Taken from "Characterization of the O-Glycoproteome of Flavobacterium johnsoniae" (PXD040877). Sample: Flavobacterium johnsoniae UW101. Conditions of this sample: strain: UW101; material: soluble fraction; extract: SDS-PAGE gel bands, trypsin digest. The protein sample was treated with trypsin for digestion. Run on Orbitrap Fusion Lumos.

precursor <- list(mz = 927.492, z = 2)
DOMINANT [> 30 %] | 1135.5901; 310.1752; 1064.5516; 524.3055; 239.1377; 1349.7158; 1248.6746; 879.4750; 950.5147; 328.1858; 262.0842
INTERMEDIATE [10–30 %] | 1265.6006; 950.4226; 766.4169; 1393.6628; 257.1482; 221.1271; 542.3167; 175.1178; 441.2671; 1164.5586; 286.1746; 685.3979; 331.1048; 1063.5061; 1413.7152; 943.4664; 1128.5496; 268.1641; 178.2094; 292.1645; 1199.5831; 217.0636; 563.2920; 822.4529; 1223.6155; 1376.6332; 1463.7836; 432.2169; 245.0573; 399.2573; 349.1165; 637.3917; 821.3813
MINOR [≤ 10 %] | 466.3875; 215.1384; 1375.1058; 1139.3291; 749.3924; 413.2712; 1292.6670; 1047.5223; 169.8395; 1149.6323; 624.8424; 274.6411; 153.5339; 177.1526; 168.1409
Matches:
  [+42.0106]-LTALTLANAGHSVIAGM[+15.9949]R 90%
Modified residues: acetylation on the N-terminus and oxidation on M17
Elemental formula: C79H136N24O25S
Bonds covered: 10 of 17
From protein: Short-chain dehydrogenase/reductase SDR (Fjoh_3192, A5FF05)
Organism: Flavobacterium johnsoniae
Interpreted peaks: 175.1178 is y1; 563.2920 is y5; 749.3924 is y7; 943.4664 is y9; 1128.5496 is y11; 1199.5831 is y12; 1413.7152 is y14; 257.1482 is b2; 328.1858 is b3; 441.2671 is b4; 542.3167 is b5; 685.3979 is y7-CH4SO; 822.4529 is y8-CH4SO; 879.4750 is y9-CH4SO; 1064.5516 is y11-CH4SO; 1135.5901 is y12-CH4SO; 1248.6746 is y13-CH4SO; 1349.7158 is y14-CH4SO; 239.1377 is b2-H2O; 310.1752 is b3-H2O; 524.3055 is b5-H2O; 637.3917 is b6-H2O; 950.5147 is b10-H2O; 413.2712 is a4; 268.1641 is int(TAL-H2O); 286.1746 is int(TAL); 399.2573 is int(ALTL)